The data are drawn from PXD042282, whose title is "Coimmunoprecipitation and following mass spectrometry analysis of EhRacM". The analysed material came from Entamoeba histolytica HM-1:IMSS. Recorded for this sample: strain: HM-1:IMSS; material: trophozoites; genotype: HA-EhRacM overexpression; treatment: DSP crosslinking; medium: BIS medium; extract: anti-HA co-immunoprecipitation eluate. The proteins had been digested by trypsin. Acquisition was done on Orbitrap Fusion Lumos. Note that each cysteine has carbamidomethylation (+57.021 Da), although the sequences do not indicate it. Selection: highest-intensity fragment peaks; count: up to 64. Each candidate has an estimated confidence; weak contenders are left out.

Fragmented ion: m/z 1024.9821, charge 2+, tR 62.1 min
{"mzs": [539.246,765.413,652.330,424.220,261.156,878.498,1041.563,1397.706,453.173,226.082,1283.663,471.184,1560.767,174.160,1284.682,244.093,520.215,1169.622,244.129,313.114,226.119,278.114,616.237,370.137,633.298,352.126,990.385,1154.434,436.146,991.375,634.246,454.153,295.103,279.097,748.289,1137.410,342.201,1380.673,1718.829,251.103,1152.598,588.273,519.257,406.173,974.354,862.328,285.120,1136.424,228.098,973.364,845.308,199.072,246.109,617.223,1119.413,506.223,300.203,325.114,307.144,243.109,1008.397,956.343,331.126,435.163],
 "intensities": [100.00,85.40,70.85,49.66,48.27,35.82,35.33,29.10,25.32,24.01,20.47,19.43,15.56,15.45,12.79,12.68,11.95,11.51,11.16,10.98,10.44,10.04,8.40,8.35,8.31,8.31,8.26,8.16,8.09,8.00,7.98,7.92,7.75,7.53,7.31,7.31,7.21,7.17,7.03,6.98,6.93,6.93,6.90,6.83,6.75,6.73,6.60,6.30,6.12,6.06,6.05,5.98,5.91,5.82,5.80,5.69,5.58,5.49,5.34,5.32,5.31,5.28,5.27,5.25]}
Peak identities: y2 261.156 | y3 424.220 | y4 539.246 | y5 652.330 | y6 765.413 | y7 878.498 | y8 1041.563 | y9 1169.622 | y10 1283.663 | y11 1397.706 | y12 1560.767 | y14 1718.829 | b2 244.093 | b3 331.126 | b9 1008.397 | y2-NH3 244.129 | y9-NH3 1152.598 | y11-NH3 1380.673 | b2-H2O 226.082 | b3-H2O 313.114 | b4-H2O 370.137 | b5-H2O 471.184 | b6-H2O 634.246 | b7-H2O 748.289 | b8-H2O 862.328 | b9-H2O 990.385 | b9-NH3 991.375 | b10-NH3 1154.434 | int SGT-H2O 228.098 | int NQ 243.109 | int SGT 246.109 | int DY-CO 251.103 | int YN 278.114 | int DY 279.097 | int IID 342.201 | int NQY 406.173 | int IDYN 506.223 | int NQYI 519.257 | int YNNQ 520.215
Peptide call: ENSGTYNNQYIIIDYNK, 99%
Theoretical neutral mass: 2047.9487 Da | Error: +0.5 ppm | Cleavages seen: 13 of 16 | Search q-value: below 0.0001 | Protein match: Phospholipase B-like (EHI_114320, C4M8M7) | Residues: 332-348 | Taxon: Entamoeba histolytica | Precursor neutral mass: 2047.950 Da | Order not shown by the fragments: E1-N2, G4-T5, N16-K17